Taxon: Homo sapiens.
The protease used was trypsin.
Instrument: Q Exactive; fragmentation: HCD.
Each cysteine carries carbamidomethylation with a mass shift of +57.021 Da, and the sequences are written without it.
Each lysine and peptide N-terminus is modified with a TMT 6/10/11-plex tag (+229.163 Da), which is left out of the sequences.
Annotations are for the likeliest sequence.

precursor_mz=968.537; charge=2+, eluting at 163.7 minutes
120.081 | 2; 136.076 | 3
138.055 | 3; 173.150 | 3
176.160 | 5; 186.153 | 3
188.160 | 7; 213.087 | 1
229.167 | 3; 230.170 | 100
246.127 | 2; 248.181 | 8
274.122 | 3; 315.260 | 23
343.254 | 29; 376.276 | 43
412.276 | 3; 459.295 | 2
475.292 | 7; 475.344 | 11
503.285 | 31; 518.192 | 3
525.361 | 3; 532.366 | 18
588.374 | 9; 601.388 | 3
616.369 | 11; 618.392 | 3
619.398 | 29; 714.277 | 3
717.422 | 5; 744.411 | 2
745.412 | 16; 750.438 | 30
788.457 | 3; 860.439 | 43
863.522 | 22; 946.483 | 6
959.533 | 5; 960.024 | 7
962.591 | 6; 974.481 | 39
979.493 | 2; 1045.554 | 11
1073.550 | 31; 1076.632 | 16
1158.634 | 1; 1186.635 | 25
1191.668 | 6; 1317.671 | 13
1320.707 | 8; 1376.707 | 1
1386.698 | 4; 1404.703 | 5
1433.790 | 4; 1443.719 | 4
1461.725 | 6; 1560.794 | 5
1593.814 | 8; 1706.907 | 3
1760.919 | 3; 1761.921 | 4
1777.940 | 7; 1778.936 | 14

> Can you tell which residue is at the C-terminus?
K = lysine.

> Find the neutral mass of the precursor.
It is 1935.059 Da, since (m/z − 1.00728) × 2 gives that value.

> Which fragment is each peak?
230.170: cleaved tag
246.127: int(CL-CO)
274.122: int(CL)
315.260: a1
343.254: b1
376.276: y1
475.292: a2
475.344: y2
503.285: b2
518.192: int(CLED)
532.366: y3
588.374: a3
601.388: y4-H2O
616.369: b3
619.398: y4
745.412: b4
750.438: y5
860.439: b5
863.522: y6
946.483: a6
959.533: p-H2O^2
960.024: p-NH3^2
962.591: y7
974.481: b6
1045.554: a7
1073.550: b7
1076.632: y8
1158.634: a8
1186.635: b8
1191.668: y9
1317.671: b9
1320.707: y10
1376.707: a10
1386.698: b10-H2O
1404.703: b10
1433.790: y11
1443.719: b11-H2O
1461.725: b11
1560.794: b12
1593.814: y12

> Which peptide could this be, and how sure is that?
ICLEDNVLMSGVK
Certainty: 99%

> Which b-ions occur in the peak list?
b1, b2, b3, b4, b5, b6, b7, b8, b9, b10, b11 and b12.